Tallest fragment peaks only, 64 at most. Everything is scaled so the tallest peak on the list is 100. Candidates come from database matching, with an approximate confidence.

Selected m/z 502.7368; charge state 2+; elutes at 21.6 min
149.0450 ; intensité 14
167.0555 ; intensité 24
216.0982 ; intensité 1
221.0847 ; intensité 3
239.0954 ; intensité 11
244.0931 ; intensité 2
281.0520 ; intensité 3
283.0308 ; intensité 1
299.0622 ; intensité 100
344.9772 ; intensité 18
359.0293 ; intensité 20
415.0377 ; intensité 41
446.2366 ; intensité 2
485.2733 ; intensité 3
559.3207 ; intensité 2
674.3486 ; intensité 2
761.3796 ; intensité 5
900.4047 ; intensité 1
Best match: NESDISSPR 0.90
Modified residues: none
Calculated mass: 1003.4571 Da
Precursor mass error: +2.0 ppm
Intensity explained: 5%
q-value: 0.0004
Measured neutral mass: 1003.459 Da
Order taken from the database: N1-E2, S6-R9
Fragment ions:
149.0450 ; intensité 14 [unknown]
167.0555 ; intensité 24 [unknown]
216.0982 ; intensité 1 [a2]
221.0847 ; intensité 3 [unknown]
239.0954 ; intensité 11 [unknown]
244.0931 ; intensité 2 [b2]
281.0520 ; intensité 3 [unknown]
283.0308 ; intensité 1 [unknown]
299.0622 ; intensité 100 [unknown]
344.9772 ; intensité 18 [unknown]
359.0293 ; intensité 20 [unknown]
415.0377 ; intensité 41 [unknown]
446.2366 ; intensité 2 [y4]
485.2733 ; intensité 3 [unknown]
559.3207 ; intensité 2 [y5]
674.3486 ; intensité 2 [y6]
761.3796 ; intensité 5 [y7]
900.4047 ; intensité 1 [unknown]

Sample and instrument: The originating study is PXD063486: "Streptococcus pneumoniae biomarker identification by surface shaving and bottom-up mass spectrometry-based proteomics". Sample from Streptococcus pneumoniae. Sample details: strain: CCUG 17113; material: intact cells (surface-shaved peptides); medium: Columbia agar with 5% horse blood; time: 18 h (stationary phase); extract: trypsin surface shaving; method: Orbitrap Fusion Lumos, DDA. Peptides were produced with trypsin as the protease.